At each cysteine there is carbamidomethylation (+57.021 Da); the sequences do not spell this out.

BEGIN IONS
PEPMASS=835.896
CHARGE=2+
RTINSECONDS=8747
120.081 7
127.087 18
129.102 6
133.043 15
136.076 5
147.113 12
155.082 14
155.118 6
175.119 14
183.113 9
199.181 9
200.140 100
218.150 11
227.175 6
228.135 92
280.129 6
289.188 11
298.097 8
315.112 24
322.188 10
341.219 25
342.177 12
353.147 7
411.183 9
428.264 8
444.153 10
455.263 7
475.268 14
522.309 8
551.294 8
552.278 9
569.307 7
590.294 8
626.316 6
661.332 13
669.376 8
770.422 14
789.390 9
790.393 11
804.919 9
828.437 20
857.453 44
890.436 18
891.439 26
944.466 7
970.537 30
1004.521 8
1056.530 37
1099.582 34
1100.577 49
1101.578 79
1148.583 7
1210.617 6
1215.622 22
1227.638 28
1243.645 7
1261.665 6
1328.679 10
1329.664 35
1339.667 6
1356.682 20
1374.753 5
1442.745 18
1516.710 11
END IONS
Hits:
1) GPCEQELSTFTVFR - near certain
Intensity explained: 28%; Backbone bonds with an ion: 11 of 13; Protein: Histone-lysine N-methyltransferase 2D (KMT2D, A0A8V0ZTY1); Measured neutral mass: 1669.777 Da
Fragment ions: 857.453 y7, 1099.582 y9, 970.537 y8, 1227.638 y10, 315.112 b3, 1356.682 y11, 127.087 a2, 133.043 imm C(cam), 175.119 y1, 155.082 b2, 770.422 y6, 1516.710 y12, 444.153 b4, 322.188 y2, 669.376 y5, 522.309 y4, 120.081 imm F, 1210.617 y10-NH3
Looks chimeric with: NIINNPLTQADWAAK (2+, m/z 834.94): 147.113 y1, 218.150 y2, 228.135 b2, 289.188 y3, 341.219 b3, 455.263 b4, 475.268 y4, 569.307 b5, 590.294 y5, 661.332 y6, 789.390 y7, 890.436 y8, 1100.577 y10

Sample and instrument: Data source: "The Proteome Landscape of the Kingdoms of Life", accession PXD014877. The sample: organism: Gallus gallus; fraction: high-pH fraction 7. The digesting enzyme was trypsin. The instrument in this experiment was Q Exactive; ions were fragmented by HCD.